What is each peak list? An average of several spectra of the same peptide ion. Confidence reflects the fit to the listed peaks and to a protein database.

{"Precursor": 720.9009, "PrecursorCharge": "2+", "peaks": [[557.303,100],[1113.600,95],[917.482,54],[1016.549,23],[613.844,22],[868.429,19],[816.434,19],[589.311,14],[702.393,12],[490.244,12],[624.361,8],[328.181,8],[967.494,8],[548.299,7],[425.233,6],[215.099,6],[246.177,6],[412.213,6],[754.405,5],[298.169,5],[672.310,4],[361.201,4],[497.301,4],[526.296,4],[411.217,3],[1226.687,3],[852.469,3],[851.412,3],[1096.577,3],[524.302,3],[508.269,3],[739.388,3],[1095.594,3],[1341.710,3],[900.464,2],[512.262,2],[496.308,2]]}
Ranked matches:
- VDIPVTNLVEDVK [99%]
Modified residues: none
Chemical formula: C64H109N15O22
Cleavages seen: 11 of 12
Fragment assignments:
246.177,y2
361.201,y3
490.244,y4
589.311,y5
702.393,y6
816.434,y7
917.482,y8
1016.549,y9
1113.600,y10
557.303,y10++
1226.687,y11
613.844,y11++
1341.710,y12
215.099,b2
328.181,b3
425.233,b4
524.302,b5
739.388,b7
852.469,b8
1095.594,y10-H2O
1096.577,y10-NH3
548.299,y10-H2O++
496.308,a5
298.169,internal-PVT
412.213,internal-PVTN
624.361,internal-PVTNLV

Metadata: The biological material was derived from Zea mays. The experiment used CID for fragmentation.